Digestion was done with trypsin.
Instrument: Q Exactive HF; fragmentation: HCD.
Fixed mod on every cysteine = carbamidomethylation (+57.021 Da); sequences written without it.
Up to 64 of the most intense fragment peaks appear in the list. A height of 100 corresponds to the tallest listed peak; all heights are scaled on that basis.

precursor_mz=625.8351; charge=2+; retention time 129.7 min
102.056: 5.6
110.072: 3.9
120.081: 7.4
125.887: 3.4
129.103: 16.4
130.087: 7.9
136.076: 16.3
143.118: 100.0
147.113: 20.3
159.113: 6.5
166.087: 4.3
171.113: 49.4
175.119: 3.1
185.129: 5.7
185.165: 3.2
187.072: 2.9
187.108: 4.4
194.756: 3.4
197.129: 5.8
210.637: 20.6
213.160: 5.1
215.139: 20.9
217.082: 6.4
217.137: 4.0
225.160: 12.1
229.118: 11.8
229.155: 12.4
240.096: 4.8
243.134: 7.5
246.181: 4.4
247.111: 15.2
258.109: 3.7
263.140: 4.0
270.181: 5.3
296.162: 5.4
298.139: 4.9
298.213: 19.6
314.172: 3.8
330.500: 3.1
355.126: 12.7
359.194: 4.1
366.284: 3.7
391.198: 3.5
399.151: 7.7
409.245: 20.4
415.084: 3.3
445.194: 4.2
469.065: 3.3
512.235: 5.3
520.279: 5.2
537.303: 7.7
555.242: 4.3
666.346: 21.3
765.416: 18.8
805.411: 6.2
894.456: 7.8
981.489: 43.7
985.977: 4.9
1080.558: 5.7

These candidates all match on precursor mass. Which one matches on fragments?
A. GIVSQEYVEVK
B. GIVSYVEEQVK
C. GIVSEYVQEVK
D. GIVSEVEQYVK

D, peptide GIVSEVEQYVK.

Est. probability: 0.99
Annotation:
ion	m/z
imm(E)	102.056
y1-H2O	129.103
y1-NH3	130.087
imm(Y)	136.076
a2	143.118
y1	147.113
VS-CO internal	159.113
b2	171.113
IV-CO internal	185.165
VS internal	187.108
IV internal	213.160
SE internal	217.082
EV internal	229.118
y2-NH3	229.155
EQ-H2O internal	240.096
y2	246.181
EQ internal	258.109
YV internal	263.140
b3	270.181
QYV internal	391.198
y3	409.245
SEVE internal	445.194
y4-NH3	520.279
y4	537.303
y5	666.346
y6	765.416
y7	894.456
y8	981.489
y9	1080.558